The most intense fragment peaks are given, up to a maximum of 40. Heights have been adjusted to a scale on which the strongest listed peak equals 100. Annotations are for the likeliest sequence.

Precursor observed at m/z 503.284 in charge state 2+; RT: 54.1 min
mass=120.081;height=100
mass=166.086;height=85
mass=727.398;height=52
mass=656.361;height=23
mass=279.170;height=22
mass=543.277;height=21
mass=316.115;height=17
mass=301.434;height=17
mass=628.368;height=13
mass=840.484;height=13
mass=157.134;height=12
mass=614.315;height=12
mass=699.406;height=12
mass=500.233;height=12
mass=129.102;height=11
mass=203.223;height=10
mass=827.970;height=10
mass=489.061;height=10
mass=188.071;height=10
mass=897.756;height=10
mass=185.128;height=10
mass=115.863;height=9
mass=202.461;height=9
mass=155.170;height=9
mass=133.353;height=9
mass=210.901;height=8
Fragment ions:
mz,ion
120.081,immonium F
157.134,int AI-CO
166.086,y1
185.128,int AI
279.170,y2
316.115,int DEA
543.277,b5
628.368,a6
656.361,b6
699.406,a7
727.398,b7
840.484,b8
Assignment: KVDEAIALF
ID confidence: 99%
Alternatives: nothing close
Modified residues: none; Molecular formula: C47H76N10O14; Matched intensity: 72%; Organism: Mus musculus; Stretches of unproven order: K1-A5

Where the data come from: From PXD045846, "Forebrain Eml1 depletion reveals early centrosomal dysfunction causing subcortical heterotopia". Species: Mus musculus. Conditions of this sample: strain: Neuro2A; material: cells; genotype: BioID-EML1 T243A mutant; treatment: biotin; dose: 0.05 mM; extract: streptavidin pull-down of biotinylated proteins. The protein sample was treated with trypsin for digestion. MS/MS on Q Exactive, fragmentation by HCD.